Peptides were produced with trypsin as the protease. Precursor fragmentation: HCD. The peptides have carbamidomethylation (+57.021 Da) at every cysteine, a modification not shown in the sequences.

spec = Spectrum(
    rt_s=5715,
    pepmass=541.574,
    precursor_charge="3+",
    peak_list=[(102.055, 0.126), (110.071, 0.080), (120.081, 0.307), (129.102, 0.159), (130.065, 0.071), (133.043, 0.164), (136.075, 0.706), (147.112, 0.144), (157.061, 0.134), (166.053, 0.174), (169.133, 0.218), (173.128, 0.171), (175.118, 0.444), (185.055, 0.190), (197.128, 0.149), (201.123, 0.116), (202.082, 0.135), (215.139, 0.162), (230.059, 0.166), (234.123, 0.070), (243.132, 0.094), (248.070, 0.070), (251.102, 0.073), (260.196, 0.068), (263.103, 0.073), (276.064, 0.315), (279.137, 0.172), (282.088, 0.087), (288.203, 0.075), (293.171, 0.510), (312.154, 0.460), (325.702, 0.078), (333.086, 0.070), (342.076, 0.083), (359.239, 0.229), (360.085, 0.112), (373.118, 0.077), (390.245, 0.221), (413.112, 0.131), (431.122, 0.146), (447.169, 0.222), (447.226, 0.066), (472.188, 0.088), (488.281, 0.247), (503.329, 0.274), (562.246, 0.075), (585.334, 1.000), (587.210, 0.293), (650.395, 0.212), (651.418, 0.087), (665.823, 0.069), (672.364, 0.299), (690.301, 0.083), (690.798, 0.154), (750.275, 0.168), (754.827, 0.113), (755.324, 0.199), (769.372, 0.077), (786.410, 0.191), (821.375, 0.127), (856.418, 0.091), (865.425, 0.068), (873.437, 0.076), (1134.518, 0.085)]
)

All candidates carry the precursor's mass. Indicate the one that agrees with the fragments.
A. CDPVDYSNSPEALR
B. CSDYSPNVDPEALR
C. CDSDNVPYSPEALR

Chosen: A (CDPVDYSNSPEALR).

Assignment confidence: 99%
Peak labels: y1 +R = 175.118, y2 +L = 288.203, y3 +A = 359.239, y4 +E = 488.281, y5 +P = 585.334, y5^2+ = 293.171, y6 +S = 672.364, y7 +N = 786.410, y8 +S = 873.437, b2 +CD = 276.064, b3 +P = 373.118, b4 +V = 472.188, b5 +D = 587.210, b6 +Y = 750.275, y8-NH3 = 856.418, a1 = 133.043, a2 = 248.070, internal PV-CO = 169.133, internal PV = 197.128, internal SN = 202.082, internal YS = 251.102, internal DPV = 312.154, internal PVDYS = 562.246, immonium E = 102.055, immonium Y = 136.075